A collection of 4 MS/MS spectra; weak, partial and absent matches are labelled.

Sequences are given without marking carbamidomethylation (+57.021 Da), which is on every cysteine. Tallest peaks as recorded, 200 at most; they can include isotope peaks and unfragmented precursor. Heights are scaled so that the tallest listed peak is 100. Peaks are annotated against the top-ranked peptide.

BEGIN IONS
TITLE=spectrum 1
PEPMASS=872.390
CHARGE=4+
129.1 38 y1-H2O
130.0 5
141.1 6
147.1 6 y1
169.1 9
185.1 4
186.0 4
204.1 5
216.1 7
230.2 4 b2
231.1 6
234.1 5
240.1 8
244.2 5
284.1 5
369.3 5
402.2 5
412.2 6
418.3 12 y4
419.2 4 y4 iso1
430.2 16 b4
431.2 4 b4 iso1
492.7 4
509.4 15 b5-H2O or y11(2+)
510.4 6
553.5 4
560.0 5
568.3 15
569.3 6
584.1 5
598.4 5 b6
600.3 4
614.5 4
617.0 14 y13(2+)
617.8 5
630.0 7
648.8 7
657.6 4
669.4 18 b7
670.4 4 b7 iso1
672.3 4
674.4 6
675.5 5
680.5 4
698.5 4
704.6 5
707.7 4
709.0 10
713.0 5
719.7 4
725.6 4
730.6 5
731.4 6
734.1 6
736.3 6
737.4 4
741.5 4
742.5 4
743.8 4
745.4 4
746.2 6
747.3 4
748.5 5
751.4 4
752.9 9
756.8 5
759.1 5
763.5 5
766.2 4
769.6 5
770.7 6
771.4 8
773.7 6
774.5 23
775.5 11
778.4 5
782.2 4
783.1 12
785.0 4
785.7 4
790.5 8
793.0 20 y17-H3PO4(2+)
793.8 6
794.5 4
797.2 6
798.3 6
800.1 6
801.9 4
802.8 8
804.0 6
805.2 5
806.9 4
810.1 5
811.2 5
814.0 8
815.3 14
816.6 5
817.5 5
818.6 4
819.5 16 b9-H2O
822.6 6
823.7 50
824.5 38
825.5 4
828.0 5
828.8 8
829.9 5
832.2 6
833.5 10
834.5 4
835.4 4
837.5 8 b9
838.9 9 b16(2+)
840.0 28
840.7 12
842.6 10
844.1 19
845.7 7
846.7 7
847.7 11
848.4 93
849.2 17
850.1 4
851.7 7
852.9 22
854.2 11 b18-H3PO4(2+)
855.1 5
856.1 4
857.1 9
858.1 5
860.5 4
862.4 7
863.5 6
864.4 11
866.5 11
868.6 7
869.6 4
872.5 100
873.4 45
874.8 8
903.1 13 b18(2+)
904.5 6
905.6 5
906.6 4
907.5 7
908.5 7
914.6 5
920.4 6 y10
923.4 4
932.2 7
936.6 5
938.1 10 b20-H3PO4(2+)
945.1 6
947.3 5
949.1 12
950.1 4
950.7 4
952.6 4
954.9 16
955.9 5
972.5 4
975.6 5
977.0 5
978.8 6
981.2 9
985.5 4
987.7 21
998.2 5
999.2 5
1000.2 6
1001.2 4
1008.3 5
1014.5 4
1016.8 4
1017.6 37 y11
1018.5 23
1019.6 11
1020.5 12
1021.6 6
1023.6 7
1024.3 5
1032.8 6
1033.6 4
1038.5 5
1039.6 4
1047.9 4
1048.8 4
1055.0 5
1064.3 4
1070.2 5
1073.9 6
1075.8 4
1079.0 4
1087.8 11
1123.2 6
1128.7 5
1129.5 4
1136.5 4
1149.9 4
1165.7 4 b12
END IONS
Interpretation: KTEAPAAPAAQET[Phospho]KSDGAPAS[Phospho]DSKPGSSEAAPSSK, probability 0.45; or KTEAPAAPAAQETKS[Phospho]DGAPAS[Phospho]DSKPGSSEAAPSSK, probability 0.40; or KTEAPAAPAAQET[Phospho]KSDGAPASDS[Phospho]KPGSSEAAPSSK, probability 0.05

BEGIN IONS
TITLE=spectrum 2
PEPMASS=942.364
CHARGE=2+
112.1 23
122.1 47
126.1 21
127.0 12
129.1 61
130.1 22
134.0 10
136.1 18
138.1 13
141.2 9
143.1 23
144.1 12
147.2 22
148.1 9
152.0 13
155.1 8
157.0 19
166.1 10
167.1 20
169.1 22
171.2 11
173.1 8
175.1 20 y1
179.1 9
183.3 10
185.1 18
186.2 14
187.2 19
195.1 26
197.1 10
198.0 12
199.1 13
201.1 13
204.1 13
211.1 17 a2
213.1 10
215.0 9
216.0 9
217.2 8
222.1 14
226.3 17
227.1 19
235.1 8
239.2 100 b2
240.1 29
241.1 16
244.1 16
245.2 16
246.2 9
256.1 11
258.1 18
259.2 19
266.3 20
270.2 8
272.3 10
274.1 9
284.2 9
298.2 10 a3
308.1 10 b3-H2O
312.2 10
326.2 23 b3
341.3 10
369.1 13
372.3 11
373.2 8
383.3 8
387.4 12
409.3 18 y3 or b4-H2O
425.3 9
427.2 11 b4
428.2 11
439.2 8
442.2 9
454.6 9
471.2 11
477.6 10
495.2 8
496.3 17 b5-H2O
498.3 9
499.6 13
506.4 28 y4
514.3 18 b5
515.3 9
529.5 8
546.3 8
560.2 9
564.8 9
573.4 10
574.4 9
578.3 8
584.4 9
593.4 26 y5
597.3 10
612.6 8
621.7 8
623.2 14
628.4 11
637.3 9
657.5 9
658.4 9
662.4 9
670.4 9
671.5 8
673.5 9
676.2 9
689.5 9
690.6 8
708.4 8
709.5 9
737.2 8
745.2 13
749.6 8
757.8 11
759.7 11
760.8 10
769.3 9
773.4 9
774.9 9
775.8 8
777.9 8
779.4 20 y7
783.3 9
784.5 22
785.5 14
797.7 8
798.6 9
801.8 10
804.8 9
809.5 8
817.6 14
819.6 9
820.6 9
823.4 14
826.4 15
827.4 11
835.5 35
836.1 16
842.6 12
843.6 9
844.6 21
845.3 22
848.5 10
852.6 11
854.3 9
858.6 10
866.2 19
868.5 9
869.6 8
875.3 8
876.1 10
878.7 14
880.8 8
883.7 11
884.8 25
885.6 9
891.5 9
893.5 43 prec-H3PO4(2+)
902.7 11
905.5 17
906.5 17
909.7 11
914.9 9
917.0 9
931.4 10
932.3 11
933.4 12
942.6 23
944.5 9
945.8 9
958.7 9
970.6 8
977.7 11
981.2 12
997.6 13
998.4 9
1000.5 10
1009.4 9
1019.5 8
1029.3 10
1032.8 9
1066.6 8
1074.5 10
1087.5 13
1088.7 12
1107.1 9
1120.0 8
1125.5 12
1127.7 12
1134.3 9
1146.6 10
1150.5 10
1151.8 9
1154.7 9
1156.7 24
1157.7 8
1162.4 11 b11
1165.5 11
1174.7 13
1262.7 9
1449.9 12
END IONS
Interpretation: THSTSS[Phospho]S[Phospho]LGSGESPFSR, probability 0.50; or THSTSS[Phospho]SLGS[Phospho]GESPFSR, probability 0.15; or THSTSSS[Phospho]LGS[Phospho]GESPFSR, probability 0.10; or THSTS[Phospho]SS[Phospho]LGSGESPFSR, probability 0.05

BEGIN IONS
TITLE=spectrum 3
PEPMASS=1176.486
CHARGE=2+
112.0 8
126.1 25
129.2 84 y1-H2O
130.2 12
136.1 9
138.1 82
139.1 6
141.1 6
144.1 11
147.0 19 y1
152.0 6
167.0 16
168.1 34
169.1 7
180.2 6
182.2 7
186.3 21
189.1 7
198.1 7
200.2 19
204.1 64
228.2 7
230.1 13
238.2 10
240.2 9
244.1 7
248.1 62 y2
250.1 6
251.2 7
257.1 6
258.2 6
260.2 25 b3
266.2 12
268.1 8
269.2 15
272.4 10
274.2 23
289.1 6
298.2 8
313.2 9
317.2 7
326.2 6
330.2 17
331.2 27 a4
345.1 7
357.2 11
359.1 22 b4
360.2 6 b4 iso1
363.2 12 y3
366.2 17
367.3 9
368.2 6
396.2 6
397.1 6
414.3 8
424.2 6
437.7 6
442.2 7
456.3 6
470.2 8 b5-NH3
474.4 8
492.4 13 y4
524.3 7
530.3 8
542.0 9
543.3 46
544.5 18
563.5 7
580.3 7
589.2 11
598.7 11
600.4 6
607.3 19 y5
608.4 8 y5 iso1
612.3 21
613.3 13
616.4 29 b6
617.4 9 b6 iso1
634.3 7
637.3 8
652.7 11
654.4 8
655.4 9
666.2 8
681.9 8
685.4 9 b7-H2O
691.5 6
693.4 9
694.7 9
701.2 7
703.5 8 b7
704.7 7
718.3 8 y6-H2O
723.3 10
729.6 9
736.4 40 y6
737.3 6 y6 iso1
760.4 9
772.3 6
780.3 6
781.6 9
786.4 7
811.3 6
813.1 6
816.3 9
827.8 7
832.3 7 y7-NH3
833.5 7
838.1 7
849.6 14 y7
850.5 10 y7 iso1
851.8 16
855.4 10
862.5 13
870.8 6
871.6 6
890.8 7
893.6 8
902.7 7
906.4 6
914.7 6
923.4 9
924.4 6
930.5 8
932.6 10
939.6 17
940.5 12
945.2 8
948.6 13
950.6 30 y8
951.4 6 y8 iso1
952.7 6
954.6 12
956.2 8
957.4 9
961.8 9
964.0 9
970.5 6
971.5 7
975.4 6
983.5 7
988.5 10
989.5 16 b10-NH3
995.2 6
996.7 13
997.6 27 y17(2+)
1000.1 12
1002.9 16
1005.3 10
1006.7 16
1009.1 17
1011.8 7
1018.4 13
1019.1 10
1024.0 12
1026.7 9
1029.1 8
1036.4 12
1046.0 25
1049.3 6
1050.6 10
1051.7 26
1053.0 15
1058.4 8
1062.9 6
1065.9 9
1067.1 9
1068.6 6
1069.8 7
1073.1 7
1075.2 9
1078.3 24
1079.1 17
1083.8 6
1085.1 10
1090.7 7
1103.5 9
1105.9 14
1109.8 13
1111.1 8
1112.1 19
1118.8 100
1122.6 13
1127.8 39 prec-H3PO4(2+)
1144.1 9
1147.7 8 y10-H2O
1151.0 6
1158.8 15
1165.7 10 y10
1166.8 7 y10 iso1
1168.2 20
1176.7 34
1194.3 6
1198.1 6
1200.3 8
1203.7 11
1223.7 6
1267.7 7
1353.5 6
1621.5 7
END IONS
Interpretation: SDGVKESSEST[Phospho]NTTIEDEDTK, probability 0.35; or SDGVKES[Phospho]SESTNTTIEDEDTK, probability 0.25; or SDGVKESSES[Phospho]TNTTIEDEDTK, probability 0.20; or SDGVKESS[Phospho]ESTNTTIEDEDTK, probability 0.15

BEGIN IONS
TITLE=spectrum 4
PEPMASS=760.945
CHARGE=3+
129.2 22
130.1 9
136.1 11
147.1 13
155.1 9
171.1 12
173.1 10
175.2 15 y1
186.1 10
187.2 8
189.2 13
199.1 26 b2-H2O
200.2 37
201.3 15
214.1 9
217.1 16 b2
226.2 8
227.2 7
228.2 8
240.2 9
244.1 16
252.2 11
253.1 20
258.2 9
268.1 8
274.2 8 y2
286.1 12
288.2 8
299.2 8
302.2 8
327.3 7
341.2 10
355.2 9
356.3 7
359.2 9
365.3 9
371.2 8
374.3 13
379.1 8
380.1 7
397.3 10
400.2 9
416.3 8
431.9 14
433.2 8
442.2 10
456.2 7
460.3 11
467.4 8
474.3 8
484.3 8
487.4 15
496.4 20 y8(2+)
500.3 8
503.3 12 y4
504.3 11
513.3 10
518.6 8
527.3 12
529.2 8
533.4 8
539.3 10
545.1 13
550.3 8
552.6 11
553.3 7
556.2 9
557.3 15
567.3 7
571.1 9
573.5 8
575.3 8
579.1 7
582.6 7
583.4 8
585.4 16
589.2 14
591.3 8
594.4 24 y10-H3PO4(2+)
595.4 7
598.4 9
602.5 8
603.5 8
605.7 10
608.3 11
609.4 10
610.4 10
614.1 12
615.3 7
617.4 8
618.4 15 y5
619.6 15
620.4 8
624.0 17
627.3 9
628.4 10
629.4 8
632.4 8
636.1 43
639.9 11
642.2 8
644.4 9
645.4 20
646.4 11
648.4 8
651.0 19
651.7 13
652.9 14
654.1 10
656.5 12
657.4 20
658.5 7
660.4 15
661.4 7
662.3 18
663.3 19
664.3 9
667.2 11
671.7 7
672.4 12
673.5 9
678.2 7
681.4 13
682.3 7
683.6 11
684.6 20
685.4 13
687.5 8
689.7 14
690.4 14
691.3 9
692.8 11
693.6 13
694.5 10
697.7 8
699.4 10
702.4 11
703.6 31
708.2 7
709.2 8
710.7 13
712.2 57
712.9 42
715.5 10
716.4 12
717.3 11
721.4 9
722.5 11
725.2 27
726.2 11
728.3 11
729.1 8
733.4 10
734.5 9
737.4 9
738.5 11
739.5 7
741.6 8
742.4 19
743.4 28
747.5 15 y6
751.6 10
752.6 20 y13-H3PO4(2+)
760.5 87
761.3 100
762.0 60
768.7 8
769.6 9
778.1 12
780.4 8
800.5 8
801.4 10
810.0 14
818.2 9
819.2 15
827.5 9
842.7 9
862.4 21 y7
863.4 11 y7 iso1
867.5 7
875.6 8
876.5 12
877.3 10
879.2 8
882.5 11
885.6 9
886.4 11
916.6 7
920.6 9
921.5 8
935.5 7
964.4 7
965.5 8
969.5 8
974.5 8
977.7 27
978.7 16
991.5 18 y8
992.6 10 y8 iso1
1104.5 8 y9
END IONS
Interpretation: ESS[Phospho]ES[Phospho]TNTT[Phospho]IEDEDTKVR, probability 0.20; or ESS[Phospho]ES[Phospho]T[Phospho]NTTIEDEDTKVR, probability 0.15; or ES[Phospho]SES[Phospho]TNTT[Phospho]IEDEDTKVR, probability 0.10; or ESS[Phospho]ES[Phospho]TNT[Phospho]TIEDEDTKVR, probability 0.05

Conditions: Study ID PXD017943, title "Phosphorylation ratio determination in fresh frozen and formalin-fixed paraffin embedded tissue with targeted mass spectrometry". The sample under study is from Homo sapiens. Spectra were acquired on Orbitrap Fusion Lumos. Fragments were measured at unit resolution, so match them within 0.5 m/z.